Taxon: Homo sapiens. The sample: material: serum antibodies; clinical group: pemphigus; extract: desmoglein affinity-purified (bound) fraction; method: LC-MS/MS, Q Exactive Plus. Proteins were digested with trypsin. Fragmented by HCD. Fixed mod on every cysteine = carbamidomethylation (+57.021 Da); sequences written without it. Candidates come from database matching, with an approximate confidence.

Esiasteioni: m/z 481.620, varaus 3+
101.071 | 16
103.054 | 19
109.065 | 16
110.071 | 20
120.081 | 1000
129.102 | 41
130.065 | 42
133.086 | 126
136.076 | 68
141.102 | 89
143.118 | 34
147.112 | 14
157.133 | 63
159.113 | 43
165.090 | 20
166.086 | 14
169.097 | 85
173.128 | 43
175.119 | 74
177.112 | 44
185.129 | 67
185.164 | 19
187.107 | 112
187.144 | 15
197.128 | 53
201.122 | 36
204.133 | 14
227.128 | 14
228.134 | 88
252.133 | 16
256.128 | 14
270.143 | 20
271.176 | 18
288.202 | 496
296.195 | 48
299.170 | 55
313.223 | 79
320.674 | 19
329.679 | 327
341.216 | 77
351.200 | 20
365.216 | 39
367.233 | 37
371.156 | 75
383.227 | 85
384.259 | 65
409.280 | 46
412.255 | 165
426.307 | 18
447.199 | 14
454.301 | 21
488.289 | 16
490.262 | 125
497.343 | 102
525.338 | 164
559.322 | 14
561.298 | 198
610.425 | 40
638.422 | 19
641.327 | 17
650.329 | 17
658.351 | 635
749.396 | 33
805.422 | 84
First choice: IALGGLLFPASN(+0.98)LR (0.90)
Bond coverage: 9 of 13 | Protein match: Sex hormone-binding globulin (SHBG, P04278) | Precursor neutral mass: 1441.838 Da | Residues whose order the peaks leave open: I1-A2, L3-G5, S11-N12
Fragment matches:
120.08 → imm. F
658.35 → y6
288.20 → y2
329.68 → y6++
561.30 → y5
412.26 → b5
525.34 → b6
490.26 → y4
497.34 → a6
141.10 → internal PA-CO
228.13 → internal LGG
169.10 → internal PA
805.42 → y7
341.22 → internal LGGL
371.16 → internal PASN(+0.98)
175.12 → y1
185.13 → b2
384.26 → a5
157.13 → a2
299.17 → internal ALGG
610.43 → a7
638.42 → b7
320.67 → y6-H2O++
271.18 → y2-NH3
641.33 → y6-NH3
256.13 → internal PAS